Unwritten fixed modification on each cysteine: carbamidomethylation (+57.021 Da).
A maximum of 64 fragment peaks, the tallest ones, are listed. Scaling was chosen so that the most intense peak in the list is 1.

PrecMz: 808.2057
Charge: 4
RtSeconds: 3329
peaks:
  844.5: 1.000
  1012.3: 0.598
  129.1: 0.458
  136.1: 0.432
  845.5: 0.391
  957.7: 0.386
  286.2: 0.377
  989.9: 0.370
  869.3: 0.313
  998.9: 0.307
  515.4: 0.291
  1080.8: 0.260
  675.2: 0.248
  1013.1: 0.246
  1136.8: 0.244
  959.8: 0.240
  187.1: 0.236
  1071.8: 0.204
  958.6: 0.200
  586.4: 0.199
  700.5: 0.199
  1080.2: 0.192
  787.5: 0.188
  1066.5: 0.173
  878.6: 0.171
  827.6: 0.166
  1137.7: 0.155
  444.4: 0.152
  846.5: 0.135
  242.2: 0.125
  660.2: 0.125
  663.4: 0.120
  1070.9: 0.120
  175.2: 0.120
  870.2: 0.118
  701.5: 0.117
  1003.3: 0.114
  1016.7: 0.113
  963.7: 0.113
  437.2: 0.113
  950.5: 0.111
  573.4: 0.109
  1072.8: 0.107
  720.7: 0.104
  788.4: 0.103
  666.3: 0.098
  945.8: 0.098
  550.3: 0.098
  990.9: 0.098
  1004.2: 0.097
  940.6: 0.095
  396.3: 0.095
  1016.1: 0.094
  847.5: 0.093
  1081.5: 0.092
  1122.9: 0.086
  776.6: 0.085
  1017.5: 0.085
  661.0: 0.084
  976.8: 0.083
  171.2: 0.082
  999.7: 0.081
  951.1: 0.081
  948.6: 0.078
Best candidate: KIPAHMIIIASHRPDITTYLLGSNAAAVVR as its M+1 isotope
Probability: 65%
Other possibilities: KIPAHMIIIASHR(+0.98)PDITTYLLGSNAAAVVR - 10%
Measured neutral mass: 3228.794 Da (M+1 peak)
Peak assignments under the best match:
175.2 → y1
444.4 → y4
515.4 → y5
586.4 → y6
700.5 → y7
787.5 → y8
844.5 → y9
957.7 → y10
242.2 → b2
396.3 → b7(2+)
998.9 → b18(2+)
1080.2 → b19(2+)
1136.8 → b20(2+)
940.6 → y10-17 or y26(3+)
136.1 → Y immonium
701.5 → y7 13C
788.4 → y8 13C
845.5 → y9 13C
958.6 → y10 13C

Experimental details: Origin (species): Escherichia coli. Peptides were produced with trypsin as the protease. For these measurements the instrument was Orbitrap Fusion Lumos and fragmentation was done by HCD. Expect fragment mass errors of up to 0.5 m/z.